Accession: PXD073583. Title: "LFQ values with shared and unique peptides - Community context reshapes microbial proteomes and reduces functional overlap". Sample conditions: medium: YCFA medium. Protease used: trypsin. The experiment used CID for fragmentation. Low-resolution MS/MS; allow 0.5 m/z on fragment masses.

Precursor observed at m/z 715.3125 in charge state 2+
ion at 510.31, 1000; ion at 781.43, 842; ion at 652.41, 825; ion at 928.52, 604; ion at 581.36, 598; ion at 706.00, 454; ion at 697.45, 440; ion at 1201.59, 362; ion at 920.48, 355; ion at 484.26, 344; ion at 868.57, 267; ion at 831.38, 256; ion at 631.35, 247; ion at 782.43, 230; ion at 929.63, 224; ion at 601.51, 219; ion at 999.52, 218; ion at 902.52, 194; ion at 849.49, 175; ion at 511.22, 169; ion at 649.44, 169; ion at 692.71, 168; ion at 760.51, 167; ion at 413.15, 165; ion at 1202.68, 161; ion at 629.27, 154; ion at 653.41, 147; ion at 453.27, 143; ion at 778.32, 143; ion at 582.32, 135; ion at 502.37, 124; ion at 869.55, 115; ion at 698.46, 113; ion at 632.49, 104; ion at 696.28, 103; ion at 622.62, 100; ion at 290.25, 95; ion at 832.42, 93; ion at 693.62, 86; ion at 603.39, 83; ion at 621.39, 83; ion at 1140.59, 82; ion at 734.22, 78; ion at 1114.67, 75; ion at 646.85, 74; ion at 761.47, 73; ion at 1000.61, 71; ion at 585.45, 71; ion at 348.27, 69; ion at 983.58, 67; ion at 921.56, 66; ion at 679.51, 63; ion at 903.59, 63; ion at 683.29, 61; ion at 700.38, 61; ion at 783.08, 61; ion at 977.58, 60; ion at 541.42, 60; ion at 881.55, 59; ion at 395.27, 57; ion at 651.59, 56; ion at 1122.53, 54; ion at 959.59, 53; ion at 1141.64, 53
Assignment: EVSDAFEAAGYDR
Chance of being right: 0.99
Could also be: none
Formula: C61H88N16O24
Mass error: -3.7 ppm
Intensity explained: 78%
Bond coverage: 10 of 12
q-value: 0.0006
Protein's organism: Butyrivibrio fibrisolvens
Peak assignments: [(290.25, "y2"), (413.15, "b4-H2O"), (453.27, "y3"), (484.26, "b5-H2O"), (502.37, "b5"), (510.31, "y4"), (511.22, "y4 M+1"), (581.36, "y5"), (582.32, "y5 M+1"), (601.51, "y11++"), (621.39, "a6"), (631.35, "b6-H2O"), (632.49, "b6-H2O M+1"), (649.44, "b6"), (652.41, "y6"), (653.41, "y6 M+1"), (706.00, "prec-H2O++"), (778.32, "b7"), (781.43, "y7"), (782.43, "y7 M+1"), (831.38, "b8-H2O"), (832.42, "b8-H2O M+1"), (849.49, "b8"), (902.52, "b9-H2O"), (903.59, "b9-H2O M+1"), (920.48, "b9"), (921.56, "b9 M+1"), (928.52, "y8"), (929.63, "y8 M+1"), (959.59, "b10-H2O"), (977.58, "b10"), (999.52, "y9"), (1000.61, "y9 M+1"), (1114.67, "y10"), (1122.53, "b11-H2O"), (1140.59, "b11"), (1141.64, "b11 M+1"), (1201.59, "y11"), (1202.68, "y11 M+1")]